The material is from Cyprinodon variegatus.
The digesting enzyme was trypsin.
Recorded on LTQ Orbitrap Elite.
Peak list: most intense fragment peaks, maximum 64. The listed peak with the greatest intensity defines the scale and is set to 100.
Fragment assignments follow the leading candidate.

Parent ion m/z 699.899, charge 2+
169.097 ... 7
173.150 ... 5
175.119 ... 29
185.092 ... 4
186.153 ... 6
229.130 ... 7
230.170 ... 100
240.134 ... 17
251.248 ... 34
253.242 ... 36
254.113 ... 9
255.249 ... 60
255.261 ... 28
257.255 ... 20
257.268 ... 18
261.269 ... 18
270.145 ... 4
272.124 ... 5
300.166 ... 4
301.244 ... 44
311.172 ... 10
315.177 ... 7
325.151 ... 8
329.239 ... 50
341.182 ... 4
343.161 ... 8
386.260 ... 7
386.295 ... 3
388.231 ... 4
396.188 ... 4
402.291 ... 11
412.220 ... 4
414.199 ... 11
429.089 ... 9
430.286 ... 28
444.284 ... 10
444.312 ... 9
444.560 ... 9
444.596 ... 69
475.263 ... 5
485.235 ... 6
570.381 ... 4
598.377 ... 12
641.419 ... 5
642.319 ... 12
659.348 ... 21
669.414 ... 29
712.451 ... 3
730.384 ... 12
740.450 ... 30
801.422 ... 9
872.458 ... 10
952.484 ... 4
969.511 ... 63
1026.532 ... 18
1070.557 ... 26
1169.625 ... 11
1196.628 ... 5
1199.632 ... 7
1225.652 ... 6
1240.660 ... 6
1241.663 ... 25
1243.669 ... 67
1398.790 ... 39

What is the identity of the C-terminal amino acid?
Residue: arginine (R).

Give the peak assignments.
  175.119 y1+
  388.231 y4+
  475.263 y5+
  659.348 y7+
  730.384 y8+
  801.422 y9+
  872.458 y10+
  969.511 y11+
  1070.557 y12+
  329.239 b1+
  430.286 b2+
  598.377 b4+
  669.414 b5+
  740.450 b6+
  229.130 y2-NH3+
  300.166 y3-NH3+
  642.319 y7-NH3+
  952.484 y11-NH3+
  301.244 a1+
  402.291 a2+
  570.381 a4+
  641.419 a5+
  712.451 a6+
  1398.790 precursor+
  240.134 internal PAA
  254.113 internal PSS-H2O
  270.145 internal TPA
  272.124 internal PSS
  311.172 internal PAAA
  341.182 internal TPAA
  343.161 internal APSS
  414.199 internal PSSAA
  485.235 internal PSSAAA
  230.170 cleaved tag

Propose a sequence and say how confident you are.
[TMT6plex]-VTPAAAPSSAAAR
Match confidence: 0.99